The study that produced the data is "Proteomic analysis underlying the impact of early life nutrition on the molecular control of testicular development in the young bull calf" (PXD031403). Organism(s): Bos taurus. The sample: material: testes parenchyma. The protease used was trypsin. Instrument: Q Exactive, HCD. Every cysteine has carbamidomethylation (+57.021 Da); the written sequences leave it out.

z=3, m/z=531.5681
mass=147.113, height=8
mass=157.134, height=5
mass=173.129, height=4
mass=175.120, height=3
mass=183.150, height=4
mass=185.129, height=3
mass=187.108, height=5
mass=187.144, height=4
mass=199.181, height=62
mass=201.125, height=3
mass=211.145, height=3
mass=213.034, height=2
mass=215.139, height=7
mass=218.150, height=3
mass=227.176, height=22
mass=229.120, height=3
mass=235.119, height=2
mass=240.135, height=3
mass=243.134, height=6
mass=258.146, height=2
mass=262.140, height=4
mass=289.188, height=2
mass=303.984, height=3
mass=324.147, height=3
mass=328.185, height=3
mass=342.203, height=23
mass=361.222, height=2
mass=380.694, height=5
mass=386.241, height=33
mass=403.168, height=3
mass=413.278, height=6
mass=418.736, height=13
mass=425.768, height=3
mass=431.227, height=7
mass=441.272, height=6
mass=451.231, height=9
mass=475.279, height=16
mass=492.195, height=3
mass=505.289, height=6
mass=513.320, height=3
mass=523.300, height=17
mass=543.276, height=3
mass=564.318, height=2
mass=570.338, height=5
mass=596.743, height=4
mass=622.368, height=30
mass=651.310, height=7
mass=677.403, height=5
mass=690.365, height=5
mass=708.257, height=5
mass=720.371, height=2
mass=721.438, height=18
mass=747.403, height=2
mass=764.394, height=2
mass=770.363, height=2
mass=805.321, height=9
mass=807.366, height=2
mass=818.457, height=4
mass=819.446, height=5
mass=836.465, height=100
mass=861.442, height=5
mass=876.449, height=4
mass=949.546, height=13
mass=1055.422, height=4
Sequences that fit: {"LTWHSYPSEDDDK": 0.90}
Modifications: none; Precursor mass error: +2.1 ppm; Explained intensity: 8%; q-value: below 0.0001; Stretches of unproven order: L1-T2, S5-Y6, P7-E9
Ion assignments: {"y1": 147.113, "a2": 187.144, "b2": 215.139, "y2": 262.140, "y7(2+)": 403.168, "y4": 492.195, "y10(2+)": 596.743, "b6-H2O": 770.363, "y7": 805.321, "y9": 1055.422}